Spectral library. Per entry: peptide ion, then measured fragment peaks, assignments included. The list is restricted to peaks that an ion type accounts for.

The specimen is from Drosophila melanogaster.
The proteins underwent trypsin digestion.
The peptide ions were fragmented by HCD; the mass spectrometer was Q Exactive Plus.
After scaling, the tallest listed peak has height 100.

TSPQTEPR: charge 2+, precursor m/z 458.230
70.0659	22	imm P
74.0608	22	a1
84.0451	9	imm E-H2O
101.0714	6	imm Q
102.0554	4	imm E
158.0924	2	y1-NH3
161.0922	18	a2
171.0764	3	b2-H2O
175.1189	12	y1
189.0870	15	b2
198.1240	3	internal-PQ-CO
226.1187	13	internal-PQ
272.1715	14	y2
355.1852	6	y6-H2O++
355.6788	5	y6-NH3++
364.1904	100	y6++
407.7063	4	y7++
456.2085	6	internal-PQTE
502.2621	14	y4
630.3192	7	y5
727.3735	16	y6
How sure: 0.99

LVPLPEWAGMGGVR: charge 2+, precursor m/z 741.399
175.1192	9	y1
183.1494	58	internal-PL-CO
185.1650	34	a2
197.1286	5	internal-VP
199.1077	7	internal-PE-CO
211.1443	38	internal-PL
213.1599	16	b2
227.1029	14	internal-PE
310.2127	9	b3
388.2307	3	y4
413.1825	4	internal-PEW
437.2399	3	internal-PLPE
484.2182	3	internal-PEWA
530.2562	100	y10++
576.2921	11	y6
586.7974	9	y11++
635.3247	23	y12++
647.3301	12	y7
833.4089	24	y8
962.4519	8	y9
1059.5039	94	y10
1172.5880	4	y11
1269.6422	27	y12
How sure: 0.99

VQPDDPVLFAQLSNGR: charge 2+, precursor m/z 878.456
169.1337	6	internal-PV-CO
175.1191	9	y1
197.1289	6	internal-PV
200.1397	6	a2
211.1079	22	b2-NH3
213.0872	8	internal-PD
228.1344	63	b2
232.1407	5	y2
310.2128	5	internal-PVL
312.1556	3	internal-DPV
328.1140	60	internal-PDD
346.1840	6	y3
425.1656	7	internal-PDDP
433.2156	18	y4
457.2810	4	internal-PVLF
524.2359	15	internal-PDDPV
546.2991	13	y5
601.3381	10	y11++
635.2671	4	b6-NH3
637.3198	19	internal-PDDPVL
674.3585	20	y6
745.3953	44	y7
756.3849	7	y14-NH3++
764.8915	92	y14++
819.9168	11	y15-H2O++
892.4641	53	y8
1005.5476	36	y9
1104.6160	6	y10
1201.6697	67	y11
1316.6943	17	y12
1431.7249	7	y13
1528.7765	100	y14
How sure: 0.99